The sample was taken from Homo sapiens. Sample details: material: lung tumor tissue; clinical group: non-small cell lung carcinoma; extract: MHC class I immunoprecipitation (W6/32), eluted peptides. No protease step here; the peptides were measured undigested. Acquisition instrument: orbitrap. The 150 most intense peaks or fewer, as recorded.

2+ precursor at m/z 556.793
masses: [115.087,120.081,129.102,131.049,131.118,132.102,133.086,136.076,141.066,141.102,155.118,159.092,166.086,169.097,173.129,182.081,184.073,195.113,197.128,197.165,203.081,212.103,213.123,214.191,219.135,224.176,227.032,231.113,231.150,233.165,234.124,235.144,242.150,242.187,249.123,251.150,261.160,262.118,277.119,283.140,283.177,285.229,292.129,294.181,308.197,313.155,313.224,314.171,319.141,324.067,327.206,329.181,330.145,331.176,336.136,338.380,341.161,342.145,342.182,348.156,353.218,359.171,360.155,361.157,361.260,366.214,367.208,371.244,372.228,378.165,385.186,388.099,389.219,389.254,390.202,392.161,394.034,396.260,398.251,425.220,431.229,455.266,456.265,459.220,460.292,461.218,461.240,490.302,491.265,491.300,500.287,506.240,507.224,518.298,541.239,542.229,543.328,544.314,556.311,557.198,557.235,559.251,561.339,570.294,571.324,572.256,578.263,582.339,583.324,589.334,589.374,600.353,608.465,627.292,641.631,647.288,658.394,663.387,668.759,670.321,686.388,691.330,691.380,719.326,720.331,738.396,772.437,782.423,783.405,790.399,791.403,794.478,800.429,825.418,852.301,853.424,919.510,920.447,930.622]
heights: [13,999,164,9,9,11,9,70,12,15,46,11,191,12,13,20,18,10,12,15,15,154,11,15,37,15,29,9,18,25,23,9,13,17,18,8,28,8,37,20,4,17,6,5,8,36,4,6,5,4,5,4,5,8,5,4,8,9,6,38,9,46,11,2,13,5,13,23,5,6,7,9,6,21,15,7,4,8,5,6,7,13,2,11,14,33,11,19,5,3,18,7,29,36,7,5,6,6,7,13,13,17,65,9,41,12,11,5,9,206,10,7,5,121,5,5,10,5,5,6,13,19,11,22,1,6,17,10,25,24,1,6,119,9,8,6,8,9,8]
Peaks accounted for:
  166.086 y1 +F
  313.155 y2 +F
  242.187 b2 +KL
  389.254 b3 +F
  518.298 b4 +E
  589.334 b5 +A
  686.388 b6 +P
  800.429 b7 +N
  506.240 y4-H2O
  507.224 y4-NH3
  578.263 y5-NH3
  224.176 b2-H2O
  371.244 b3-H2O
  372.228 b3-NH3
  500.287 b4-H2O
  571.324 b5-H2O
  782.423 b7-H2O
  783.405 b7-NH3
  214.191 a2
  361.260 a3
  490.302 a4
  561.339 a5
  658.394 a6
  772.437 a7
  141.102 internal-AP-CO
  169.097 internal-AP
  212.103 internal-PN
  233.165 internal-LF-CO
  234.124 internal-NF-CO
  249.123 internal-FE-CO
  261.160 internal-LF
  262.118 internal-NF
  277.119 internal-FE
  283.140 internal-APN
  330.145 internal-FEA-H2O
  348.156 internal-FEA
  359.171 internal-PNF
  390.202 internal-LFE
  461.240 internal-LFEA
  120.081 imm. F
Proposed peptides:
#1 KLFEAPNFF: 0.99
Theoretical neutral mass: 1111.5702 Da; Bonds covered: 7 of 8; Protein: Poly(A) polymerase alpha (PAPOLA, P51003); Precursor neutral mass: 1111.571 Da; Stretches of unproven order: K1-L2